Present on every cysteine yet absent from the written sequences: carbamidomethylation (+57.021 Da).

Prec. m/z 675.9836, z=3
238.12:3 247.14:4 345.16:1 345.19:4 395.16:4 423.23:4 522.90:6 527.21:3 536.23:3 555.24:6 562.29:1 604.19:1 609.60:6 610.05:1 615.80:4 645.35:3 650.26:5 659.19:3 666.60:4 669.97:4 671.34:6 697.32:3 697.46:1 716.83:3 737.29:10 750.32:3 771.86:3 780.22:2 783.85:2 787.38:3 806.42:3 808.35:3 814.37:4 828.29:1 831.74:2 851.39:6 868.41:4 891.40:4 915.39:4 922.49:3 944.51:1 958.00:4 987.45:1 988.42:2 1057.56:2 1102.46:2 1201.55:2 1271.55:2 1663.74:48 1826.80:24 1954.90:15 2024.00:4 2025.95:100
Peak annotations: b3-H2O at 345.19 | y5 at 650.26 | p-H2O^3 at 669.97 | y6 at 737.29 | y13^2 at 783.85 | y9 at 1102.46 | y14 at 1663.74 | y15 at 1826.80 | y16 at 1954.90 | p at 2025.95
Call: AKYPHEVVN[+0.9840]HLSCDEAR
Assignment confidence: 0.50
Neutral mass: 2024.929 Da

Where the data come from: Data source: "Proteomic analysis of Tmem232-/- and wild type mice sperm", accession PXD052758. The specimen is from Mus musculus. Recorded for this sample: material: sperm from caudal epididymis; time: 8 weeks old; multiplexed genotypes: Tmem232 knockout and wild type. Proteins were digested with trypsin. Acquisition was done on timsTOF Pro. Multiply charged fragments may be listed at their singly charged m/z, since the data were charge-deconvoluted.